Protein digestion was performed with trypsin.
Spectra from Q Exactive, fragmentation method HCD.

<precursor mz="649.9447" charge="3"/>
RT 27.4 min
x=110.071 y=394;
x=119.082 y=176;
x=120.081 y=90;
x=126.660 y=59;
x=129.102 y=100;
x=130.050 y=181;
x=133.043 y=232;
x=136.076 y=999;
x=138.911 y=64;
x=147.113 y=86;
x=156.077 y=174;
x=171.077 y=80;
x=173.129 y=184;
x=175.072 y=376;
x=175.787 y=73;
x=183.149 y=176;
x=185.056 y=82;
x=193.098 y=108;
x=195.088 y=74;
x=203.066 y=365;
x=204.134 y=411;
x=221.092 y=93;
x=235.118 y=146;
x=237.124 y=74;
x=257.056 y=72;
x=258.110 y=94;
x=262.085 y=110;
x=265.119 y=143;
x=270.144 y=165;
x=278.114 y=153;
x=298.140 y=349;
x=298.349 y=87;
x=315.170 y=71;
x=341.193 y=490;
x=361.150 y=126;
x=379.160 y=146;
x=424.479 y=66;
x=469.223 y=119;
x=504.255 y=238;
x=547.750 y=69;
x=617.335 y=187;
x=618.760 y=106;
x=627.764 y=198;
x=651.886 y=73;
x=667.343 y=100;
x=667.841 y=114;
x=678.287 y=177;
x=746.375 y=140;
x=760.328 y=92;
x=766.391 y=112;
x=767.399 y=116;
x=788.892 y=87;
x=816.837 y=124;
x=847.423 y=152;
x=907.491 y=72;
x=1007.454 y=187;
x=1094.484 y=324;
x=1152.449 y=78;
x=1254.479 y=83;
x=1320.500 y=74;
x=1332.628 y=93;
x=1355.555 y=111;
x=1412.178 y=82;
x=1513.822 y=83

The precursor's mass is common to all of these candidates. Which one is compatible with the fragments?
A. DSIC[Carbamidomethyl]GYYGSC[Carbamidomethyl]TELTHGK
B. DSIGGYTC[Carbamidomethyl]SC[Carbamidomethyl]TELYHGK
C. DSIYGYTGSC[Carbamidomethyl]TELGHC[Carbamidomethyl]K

B, peptide DSIGGYTC[Carbamidomethyl]SC[Carbamidomethyl]TELYHGK. Ion types: b and y; matched: 5 for A, 15 for B and 3 for C.

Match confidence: 0.99
Identified fragments: 136.076 imm. Y; 341.193 y3; 204.134 y2; 110.071 imm. H; 175.072 a2; 203.066 b2; 298.140 b3-H2O; 1094.484 y9; 504.255 y4; 133.043 imm. C(cam); 627.764 y10++; 617.335 y5; 1007.454 y8; 678.287 y11++; 278.114 internal-GGY; 847.423 y7; 379.160 internal-GGYT; 265.119 internal-YT; 746.375 y6; 816.837 y14++; 1355.555 y11; 262.085 internal-TC[Carbamidomethyl]; 193.098 internal-GY-CO; 618.760 y10-H2O++; 129.102 y1-H2O; 221.092 internal-GY; 147.113 y1; 185.056 b2-H2O; 195.088 internal-HG; 237.124 internal-YT-CO; 547.750 y9++